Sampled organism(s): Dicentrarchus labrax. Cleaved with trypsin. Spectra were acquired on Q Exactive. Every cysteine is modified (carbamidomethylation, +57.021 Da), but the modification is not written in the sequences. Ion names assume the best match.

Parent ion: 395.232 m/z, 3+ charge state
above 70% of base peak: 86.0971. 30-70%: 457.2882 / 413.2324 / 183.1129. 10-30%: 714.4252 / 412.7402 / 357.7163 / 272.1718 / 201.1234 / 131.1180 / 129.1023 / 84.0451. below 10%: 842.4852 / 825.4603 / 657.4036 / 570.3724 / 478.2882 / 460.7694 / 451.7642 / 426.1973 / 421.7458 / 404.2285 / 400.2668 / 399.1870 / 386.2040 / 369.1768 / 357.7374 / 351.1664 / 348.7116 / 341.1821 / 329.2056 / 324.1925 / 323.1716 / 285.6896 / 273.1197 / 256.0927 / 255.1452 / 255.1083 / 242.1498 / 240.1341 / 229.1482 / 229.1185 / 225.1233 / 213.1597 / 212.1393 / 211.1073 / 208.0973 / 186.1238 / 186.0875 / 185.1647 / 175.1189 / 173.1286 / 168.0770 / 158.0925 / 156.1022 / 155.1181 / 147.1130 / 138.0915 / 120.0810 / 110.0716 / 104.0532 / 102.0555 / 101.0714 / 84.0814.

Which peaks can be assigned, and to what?
y1 at 175.1189; y2 at 272.1718; y3 at 400.2668; y4 at 457.2882; y4²⁺ at 229.1482; y5 at 570.3724; y5²⁺ at 285.6896; y6 at 657.4036; y6²⁺ at 329.2056; y7 at 714.4252; y7²⁺ at 357.7163; y8 at 842.4852; y8²⁺ at 421.7458; y9²⁺ at 478.2882; b2 at 229.1185; y1-NH3 at 158.0925; y2-NH3 at 255.1452; y7-H2O²⁺ at 348.7116; y8-NH3 at 825.4603; y8-H2O²⁺ at 412.7402; y8-NH3²⁺ at 413.2324; b2-H2O at 211.1073; b3-H2O at 324.1925; a1 at 102.0555; a2 at 201.1234; int VL-CO at 185.1647; int QG at 186.0875; int GK at 186.1238; int VL at 213.1597; int LQ at 242.1498; int QGS-H2O at 255.1083; int QGS at 273.1197; int LQGS at 386.2040; imm E-H2O at 84.0451; imm K-NH3 at 84.0814; imm L/I at 86.0971; imm Q at 101.0714

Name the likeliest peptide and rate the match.
EVLQGSLGKPR
ID confidence: firm

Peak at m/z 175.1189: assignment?
The ion observed at m/z 175.1189 is y1. It represents the last residue (R), charge 1+.

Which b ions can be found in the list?
b2.